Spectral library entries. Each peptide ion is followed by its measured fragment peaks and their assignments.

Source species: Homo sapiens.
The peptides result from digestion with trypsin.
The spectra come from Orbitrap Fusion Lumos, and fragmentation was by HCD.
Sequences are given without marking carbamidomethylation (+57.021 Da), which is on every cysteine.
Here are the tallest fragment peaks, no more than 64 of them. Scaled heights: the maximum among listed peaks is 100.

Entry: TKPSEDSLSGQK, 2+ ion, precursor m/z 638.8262
mz:110.072 ab:2.6
mz:128.071 ab:1.2
mz:129.103 ab:100.0 (y1-H2O)
mz:130.088 ab:1.9 (y1-NH3)
mz:147.114 ab:6.1 (y1)
mz:157.098 ab:4.0 (PS-CO internal)
mz:170.922 ab:1.4
mz:170.973 ab:1.2
mz:175.120 ab:2.3
mz:185.093 ab:2.8 (PS internal)
mz:185.129 ab:2.8
mz:186.125 ab:1.3
mz:195.113 ab:1.6
mz:198.090 ab:1.0
mz:210.027 ab:1.4
mz:212.140 ab:8.2 (b2-H2O)
mz:213.123 ab:1.6 (b2-NH3)
mz:215.624 ab:1.1
mz:217.083 ab:1.4 (SE internal)
mz:230.151 ab:14.6 (b2)
mz:251.151 ab:2.3
mz:254.151 ab:1.6
mz:258.147 ab:1.5 (y2-NH3)
mz:288.206 ab:1.7
mz:296.127 ab:1.7 (PSE-H2O internal)
mz:314.135 ab:2.0 (PSE internal)
mz:332.195 ab:3.0 (y3)
mz:384.697 ab:4.0
mz:398.715 ab:2.4
mz:413.154 ab:1.4
mz:413.653 ab:3.1
mz:414.156 ab:4.1
mz:419.226 ab:6.0 (y4)
mz:427.726 ab:1.2
mz:429.163 ab:4.3 (PSED internal)
mz:499.270 ab:1.3
mz:515.744 ab:1.9 (y10-NH3++)
mz:516.192 ab:1.5 (PSEDS internal)
mz:524.254 ab:22.0 (y10++)
mz:530.333 ab:3.1
mz:532.316 ab:2.1 (y5)
mz:534.806 ab:4.0
mz:557.809 ab:2.9
mz:588.295 ab:3.4 (y11++)
mz:611.280 ab:1.6
mz:619.345 ab:6.8 (y6)
mz:620.340 ab:1.2
mz:629.282 ab:2.2 (PSEDSL internal)
mz:629.804 ab:1.4
mz:734.370 ab:4.7 (y7)
mz:755.325 ab:1.2
mz:768.396 ab:1.6
mz:790.367 ab:1.6
mz:800.417 ab:1.1
mz:863.412 ab:5.9 (y8)
mz:901.398 ab:2.5
mz:919.406 ab:1.2
mz:932.443 ab:1.8 (y9-H2O)
mz:950.443 ab:17.8 (y9)
mz:950.659 ab:1.5
mz:1029.501 ab:4.5 (y10-H2O)
mz:1030.487 ab:3.7 (y10-NH3)
mz:1047.499 ab:60.3 (y10)
Estimated probability: 0.99

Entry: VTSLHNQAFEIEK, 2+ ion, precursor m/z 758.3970
mz:110.072 ab:82.3 (Imm-H)
mz:120.081 ab:35.3 (Imm-F)
mz:128.108 ab:16.8
mz:129.103 ab:78.8 (y1-H2O)
mz:130.087 ab:58.9 (y1-NH3)
mz:147.113 ab:100.0 (y1)
mz:173.129 ab:43.1 (a2)
mz:183.114 ab:23.3 (b2-H2O)
mz:201.124 ab:27.3 (b2)
mz:240.135 ab:26.5
mz:243.136 ab:12.0 (EI internal)
mz:251.151 ab:10.7 (LH internal)
mz:252.110 ab:11.1 (HN internal)
mz:252.137 ab:19.8
mz:258.146 ab:85.4 (y2-H2O)
mz:270.146 ab:74.7 (b3-H2O)
mz:276.157 ab:70.7 (y2)
mz:277.121 ab:14.4 (FE internal)
mz:288.157 ab:11.7 (b3)
mz:314.147 ab:12.2 (NQA internal)
mz:338.182 ab:9.5 (SLH internal)
mz:389.241 ab:41.9 (y3)
mz:426.224 ab:11.6 (b8++)
mz:451.204 ab:9.9 (HNQA internal)
mz:500.271 ab:9.8 (y4-H2O)
mz:501.251 ab:59.3
mz:510.306 ab:30.4 (a5)
mz:518.285 ab:20.8 (y4)
mz:538.301 ab:30.3 (b5)
mz:558.280 ab:83.5 (y9++)
mz:564.282 ab:10.2 (b10++)
mz:590.261 ab:14.4
mz:598.275 ab:10.7
mz:614.820 ab:15.2 (y10++)
mz:652.344 ab:24.8 (b6)
mz:658.339 ab:28.2 (y11++)
mz:665.352 ab:24.4 (y5)
mz:669.379 ab:10.5
mz:708.862 ab:30.7 (y12++)
mz:727.319 ab:23.2
mz:736.391 ab:31.0 (y6)
mz:749.391 ab:14.1 (parent-H2O++)
mz:749.885 ab:14.4 (parent-NH3++)
mz:752.381 ab:9.8
mz:780.402 ab:32.3 (b7)
mz:834.417 ab:9.3 (b8-NH3)
mz:840.403 ab:21.6
mz:847.427 ab:11.6 (y7-NH3)
mz:851.441 ab:51.3 (b8)
mz:864.449 ab:22.5 (y7)
mz:927.436 ab:18.3
mz:961.469 ab:11.1 (y8-NH3)
mz:969.443 ab:13.7
mz:978.493 ab:79.0 (y8)
mz:998.509 ab:32.7 (b9)
mz:1009.436 ab:12.8
mz:1028.485 ab:14.8
mz:1099.552 ab:11.0 (a10)
mz:1110.529 ab:13.4 (b10-NH3)
mz:1115.552 ab:70.2 (y9)
mz:1127.551 ab:87.5 (b10)
mz:1240.641 ab:19.3 (b11)
mz:1315.668 ab:17.7 (y11)
mz:1369.677 ab:12.6 (b12)
Estimated probability: 0.99

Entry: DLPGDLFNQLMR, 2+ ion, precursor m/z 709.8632
mz:110.072 ab:13.7
mz:112.087 ab:5.9 (Imm-R-NH3)
mz:120.081 ab:29.1 (Imm-F)
mz:129.103 ab:6.7
mz:136.076 ab:7.4
mz:143.118 ab:6.8
mz:147.114 ab:4.7
mz:155.082 ab:14.6
mz:156.077 ab:27.8
mz:157.134 ab:5.3
mz:173.130 ab:6.0
mz:175.120 ab:11.2 (y1)
mz:183.149 ab:7.0
mz:187.109 ab:4.3
mz:197.130 ab:5.1
mz:199.182 ab:7.9
mz:201.125 ab:19.7 (a2)
mz:207.125 ab:10.0
mz:209.141 ab:5.8
mz:211.145 ab:4.8
mz:215.140 ab:4.9
mz:227.176 ab:5.1
mz:229.100 ab:13.5
mz:231.097 ab:13.7
mz:235.120 ab:40.4
mz:244.094 ab:5.3
mz:253.130 ab:100.0
mz:268.167 ab:9.9
mz:270.109 ab:19.4
mz:294.183 ab:5.9
mz:299.101 ab:5.6
mz:312.167 ab:19.3
mz:317.111 ab:8.4
mz:329.191 ab:4.6
mz:342.184 ab:15.3
mz:343.189 ab:26.1
mz:344.185 ab:41.8
mz:355.199 ab:6.4 (a4)
mz:383.193 ab:5.0 (b4)
mz:428.277 ab:4.8
mz:429.275 ab:7.3
mz:456.275 ab:4.8
mz:457.269 ab:7.7
mz:479.300 ab:7.7
mz:505.279 ab:6.3
mz:522.306 ab:30.4
mz:539.333 ab:7.5
mz:595.806 ab:14.6 (y10++)
mz:631.378 ab:5.0
mz:638.323 ab:8.4
mz:661.345 ab:8.3 (y5)
mz:692.414 ab:7.8
mz:725.396 ab:5.0
mz:808.411 ab:14.0 (y6)
mz:875.448 ab:10.2
mz:921.509 ab:11.6 (y7)
mz:937.474 ab:8.3
mz:988.526 ab:16.6
mz:1008.505 ab:6.7
mz:1009.489 ab:5.5
mz:1036.523 ab:6.0 (y8)
mz:1093.552 ab:17.3 (y9)
mz:1190.589 ab:10.1 (y10)
mz:1191.619 ab:6.8
Estimated probability: 0.99

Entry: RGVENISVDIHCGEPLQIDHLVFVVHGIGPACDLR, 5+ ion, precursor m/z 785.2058
mz:110.072 ab:81.2 (Imm-H)
mz:120.081 ab:100.0 (Imm-F)
mz:129.103 ab:10.8
mz:136.076 ab:11.9
mz:147.113 ab:7.0
mz:201.125 ab:12.2 (IS internal)
mz:212.104 ab:11.5
mz:233.166 ab:7.0
mz:251.151 ab:8.1 (IH internal)
mz:261.160 ab:7.0
mz:263.140 ab:58.9
mz:288.204 ab:43.8 (y2)
mz:328.170 ab:8.0
mz:454.232 ab:7.3
mz:523.204 ab:26.4
mz:548.276 ab:12.7 (y10++)
mz:572.757 ab:11.9
mz:610.822 ab:8.8 (b11++)
mz:617.364 ab:10.0
mz:636.285 ab:36.7
mz:676.841 ab:7.5
mz:690.837 ab:6.9 (b12++)
mz:710.863 ab:8.7
mz:711.116 ab:7.7
mz:731.349 ab:12.7 (y6)
mz:739.384 ab:10.2 (b7-NH3)
mz:742.391 ab:8.1
mz:756.145 ab:14.3
mz:756.394 ab:24.5 (b7)
mz:757.375 ab:20.1 (b20+++)
mz:765.328 ab:22.7
mz:770.408 ab:9.6 (y14++)
mz:787.472 ab:22.3
mz:788.366 ab:36.1 (y7)
mz:795.069 ab:10.7 (b21+++)
mz:822.368 ab:7.5
mz:826.957 ab:7.3 (y15++)
mz:828.099 ab:19.1 (b22+++)
mz:828.420 ab:20.9
mz:844.443 ab:10.9
mz:851.433 ab:8.5
mz:877.116 ab:17.2 (b23+++)
mz:879.374 ab:10.1
mz:886.540 ab:8.3
mz:889.445 ab:12.3
mz:895.488 ab:7.4 (y16++)
mz:901.465 ab:18.7 (y8)
mz:909.457 ab:10.0
mz:909.709 ab:10.2
mz:910.153 ab:15.6 (b24+++)
mz:910.459 ab:21.4
mz:940.512 ab:8.3
mz:952.979 ab:10.8 (b17++)
mz:953.476 ab:14.8 (b9-NH3)
mz:958.482 ab:34.3 (y9)
mz:970.500 ab:44.9 (b9)
mz:972.525 ab:9.0
mz:998.501 ab:8.0
mz:1001.566 ab:11.0
mz:1067.026 ab:8.1 (b19++)
mz:1067.529 ab:17.7 (b19++ isotope)
mz:1083.588 ab:13.6 (b10)
mz:1095.545 ab:8.7 (y10)
mz:1144.520 ab:11.1
Estimated probability: 0.99

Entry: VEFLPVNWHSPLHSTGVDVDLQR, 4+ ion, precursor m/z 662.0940
mz:110.072 ab:42.7 (Imm-H)
mz:120.081 ab:53.7 (Imm-F)
mz:169.134 ab:28.0 (PV-CO internal)
mz:175.119 ab:11.6 (y1)
mz:183.113 ab:6.7
mz:183.150 ab:4.5
mz:197.130 ab:16.2 (PV internal)
mz:201.124 ab:96.8 (a2)
mz:225.099 ab:8.2 (HS internal)
mz:229.119 ab:100.0 (b2)
mz:233.166 ab:44.7 (FL-CO internal)
mz:249.125 ab:11.8 (EF-CO internal)
mz:259.109 ab:4.9 (EF-H2O internal)
mz:261.162 ab:9.1 (FL internal)
mz:273.136 ab:4.4
mz:277.119 ab:16.7 (EF internal)
mz:311.172 ab:21.6 (PVN internal)
mz:376.188 ab:20.0 (b3)
mz:416.263 ab:26.5 (y3)
mz:469.259 ab:6.5
mz:497.254 ab:7.9 (PVNW internal)
mz:520.776 ab:12.6
mz:525.228 ab:5.0
mz:531.292 ab:8.7 (y4)
mz:534.773 ab:11.2
mz:569.287 ab:5.8
mz:578.290 ab:6.2
mz:604.810 ab:6.5 (y11-H2O++)
mz:606.312 ab:7.8
mz:613.815 ab:11.1 (y11++)
mz:630.361 ab:22.1 (y5)
mz:634.312 ab:10.1 (PVNWH internal)
mz:648.317 ab:7.0
mz:703.336 ab:5.5
mz:708.027 ab:10.1
mz:713.696 ab:10.2
mz:714.034 ab:14.6
mz:718.882 ab:9.7 (y13++)
mz:719.705 ab:38.6 (y19+++)
mz:721.348 ab:11.9 (PVNWHS internal)
mz:745.385 ab:23.3 (y6)
mz:762.398 ab:18.4 (y14++)
mz:764.372 ab:7.6
mz:821.922 ab:6.7 (y15-H2O++)
mz:830.924 ab:13.2 (y15++)
mz:844.451 ab:8.5 (y7)
mz:871.427 ab:4.3
mz:901.478 ab:24.2 (y8)
mz:923.970 ab:9.1 (y16++)
mz:931.481 ab:13.2
mz:971.986 ab:4.4 (y17-H2O++)
mz:972.489 ab:5.9 (y17-NH3++)
mz:980.988 ab:20.2 (y17++)
mz:1002.525 ab:24.8 (y9)
mz:1030.516 ab:6.7 (y18++)
mz:1070.044 ab:6.1 (y19-H2O++)
mz:1070.548 ab:9.6 (y19-NH3++)
mz:1079.057 ab:31.0 (y19++)
mz:1089.558 ab:43.1 (y10)
mz:1226.621 ab:8.6 (y11)
mz:1227.608 ab:4.5 (b22-NH3++)
mz:1436.758 ab:17.9 (y13)
mz:1523.800 ab:8.1 (y14)
mz:1524.783 ab:8.7
Estimated probability: 0.99

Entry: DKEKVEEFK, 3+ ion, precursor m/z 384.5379
mz:110.072 ab:28.7
mz:112.088 ab:5.7
mz:115.087 ab:5.6
mz:116.072 ab:5.3
mz:120.081 ab:30.1 (Imm-F)
mz:127.087 ab:3.9
mz:129.066 ab:5.1
mz:129.103 ab:100.0 (y1-H2O)
mz:129.115 ab:4.8
mz:130.087 ab:21.8 (y1-NH3)
mz:136.076 ab:3.8
mz:139.087 ab:3.4
mz:146.061 ab:6.4
mz:147.113 ab:24.9 (y1)
mz:156.077 ab:3.8
mz:158.093 ab:13.4
mz:163.062 ab:28.7
mz:166.087 ab:3.8
mz:169.135 ab:4.3
mz:175.120 ab:48.5
mz:181.099 ab:4.0
mz:187.145 ab:22.0
mz:209.093 ab:9.5
mz:211.066 ab:40.7
mz:220.648 ab:3.5
mz:226.120 ab:6.1 (b2-H2O)
mz:229.119 ab:3.5
mz:232.141 ab:11.6
mz:239.060 ab:27.4
mz:240.135 ab:20.7
mz:244.132 ab:4.4 (b2)
mz:258.146 ab:4.4
mz:259.095 ab:4.9
mz:268.130 ab:3.9
mz:271.177 ab:4.5
mz:272.173 ab:3.6
mz:276.171 ab:3.4 (y2-H2O)
mz:278.162 ab:4.2
mz:286.676 ab:5.1
mz:288.205 ab:21.1
mz:294.182 ab:22.8 (y2)
mz:312.180 ab:6.8
mz:320.681 ab:8.4
mz:339.203 ab:3.6
mz:340.520 ab:14.6
mz:345.224 ab:5.9
mz:356.241 ab:5.3
mz:357.218 ab:7.6
mz:359.667 ab:3.7
mz:373.176 ab:6.5 (b3)
mz:376.194 ab:6.4
mz:401.216 ab:4.1
mz:405.216 ab:9.0 (y3-H2O)
mz:417.247 ab:12.7
mz:423.226 ab:6.7 (y3)
mz:425.263 ab:12.8
mz:445.738 ab:6.5 (y7-H2O++)
mz:446.234 ab:5.2 (y7-NH3++)
mz:484.344 ab:4.5
mz:530.332 ab:37.3
mz:534.260 ab:7.0 (y4-H2O)
mz:552.268 ab:13.8 (y4)
mz:553.318 ab:7.7
mz:651.333 ab:9.6 (y5)
Estimated probability: 0.99